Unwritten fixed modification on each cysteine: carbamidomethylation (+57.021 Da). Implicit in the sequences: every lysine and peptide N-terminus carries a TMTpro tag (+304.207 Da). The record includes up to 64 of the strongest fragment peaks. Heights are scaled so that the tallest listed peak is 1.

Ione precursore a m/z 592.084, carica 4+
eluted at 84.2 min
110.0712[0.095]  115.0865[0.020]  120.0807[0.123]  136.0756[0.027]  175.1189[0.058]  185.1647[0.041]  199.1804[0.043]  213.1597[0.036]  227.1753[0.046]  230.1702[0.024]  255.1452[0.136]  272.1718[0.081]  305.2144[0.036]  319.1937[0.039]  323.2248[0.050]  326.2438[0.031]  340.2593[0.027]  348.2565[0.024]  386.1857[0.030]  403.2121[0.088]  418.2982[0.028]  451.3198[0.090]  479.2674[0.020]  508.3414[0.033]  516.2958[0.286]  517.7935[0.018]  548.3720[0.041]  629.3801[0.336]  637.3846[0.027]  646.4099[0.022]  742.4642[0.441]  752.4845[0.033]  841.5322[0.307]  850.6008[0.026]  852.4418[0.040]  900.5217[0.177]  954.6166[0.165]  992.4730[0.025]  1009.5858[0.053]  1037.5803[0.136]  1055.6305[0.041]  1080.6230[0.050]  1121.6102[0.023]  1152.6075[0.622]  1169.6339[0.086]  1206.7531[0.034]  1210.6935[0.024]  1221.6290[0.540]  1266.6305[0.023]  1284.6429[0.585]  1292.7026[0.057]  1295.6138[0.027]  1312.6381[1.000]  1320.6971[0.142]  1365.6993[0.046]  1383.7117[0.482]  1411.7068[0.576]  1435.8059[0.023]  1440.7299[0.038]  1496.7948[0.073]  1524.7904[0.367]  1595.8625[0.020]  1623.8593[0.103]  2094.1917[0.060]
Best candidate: LRPGGDHDCVLVLLLMPR
Conf.: confident, 99%
Monoisotopic mass: 2364.3095 Da
Intensity explained: 78%
Bond coverage: 13 of 17
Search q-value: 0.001
Measured neutral mass: 2364.307 Da
Order taken from the database: R2-D6
Annotated peaks: {"175.1189": "y1", "272.1718": "y2", "403.2121": "y3", "516.2958": "y4", "629.3801": "y5", "742.4642": "y6", "841.5322": "y7", "954.6166": "y8", "418.2982": "b1", "900.5217": "b6", "1037.5803": "b7", "1152.6075": "b8", "1312.6381": "b9", "1411.7068": "b10", "1524.7904": "b11", "1623.8593": "b12", "255.1452": "y2-NH3", "386.1857": "y3-NH3", "1295.6138": "b9-NH3", "1009.5858": "a7", "1284.6429": "a9", "1383.7117": "a10", "1496.7948": "a11", "1595.8625": "a12", "185.1647": "internal-VL-CO", "199.1804": "internal-LL-CO", "213.1597": "internal-VL", "227.1753": "internal-LL", "326.2438": "internal-LVL", "340.2593": "internal-LLL", "110.0712": "imm(H)", "305.2144": "intact tag"}

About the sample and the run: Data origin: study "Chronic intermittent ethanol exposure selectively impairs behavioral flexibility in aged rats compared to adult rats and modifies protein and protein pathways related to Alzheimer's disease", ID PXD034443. The origin of the sample is Rattus norvegicus. The sample: material: hippocampus; time: aged (70 weeks old at start); tmt mix: ethanol gavage and water gavage rats; fraction: 18. For digestion, trypsin was used. The data come from Q Exactive HF.